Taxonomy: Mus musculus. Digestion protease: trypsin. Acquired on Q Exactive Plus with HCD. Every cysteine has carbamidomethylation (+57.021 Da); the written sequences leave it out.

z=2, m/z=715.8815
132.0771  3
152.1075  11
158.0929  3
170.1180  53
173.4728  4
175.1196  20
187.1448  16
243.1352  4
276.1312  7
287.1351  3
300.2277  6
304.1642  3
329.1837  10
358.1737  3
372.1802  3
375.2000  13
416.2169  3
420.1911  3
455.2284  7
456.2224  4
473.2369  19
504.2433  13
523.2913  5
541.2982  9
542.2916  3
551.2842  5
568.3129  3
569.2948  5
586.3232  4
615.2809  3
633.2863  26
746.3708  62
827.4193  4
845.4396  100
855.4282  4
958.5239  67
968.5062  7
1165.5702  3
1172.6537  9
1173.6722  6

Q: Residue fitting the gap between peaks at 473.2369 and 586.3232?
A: Observed difference: 113.0863. Matching residue: leucine or isoleucine (L/I). Residue mass: 113.0841.

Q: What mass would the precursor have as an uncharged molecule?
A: 1429.748 Da, calculated as (m/z − 1.00728) × 2.

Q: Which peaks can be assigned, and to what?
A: y1+ (175.1196); y2+ (304.1642); y3+ (375.2000); y4+ (504.2433); y5+ (633.2863); y6+ (746.3708); y7+ (845.4396); y8+ (958.5239); y9+ (1172.6537); b4+ (473.2369); b5+ (586.3232); y1-NH3+ (158.0929); y2-NH3+ (287.1351); y3-NH3+ (358.1737); y5-H2O+ (615.2809); b4-H2O+ (455.2284); b5-H2O+ (568.3129); b5-NH3+ (569.2948); internal-IE (243.1352); internal-NK[+86.0368] (329.1837); internal-IEE (372.1802); internal-SNK[+86.0368] (416.2169)

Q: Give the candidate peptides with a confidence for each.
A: GSNK[+86.0368]LVIEEAER, good, 90%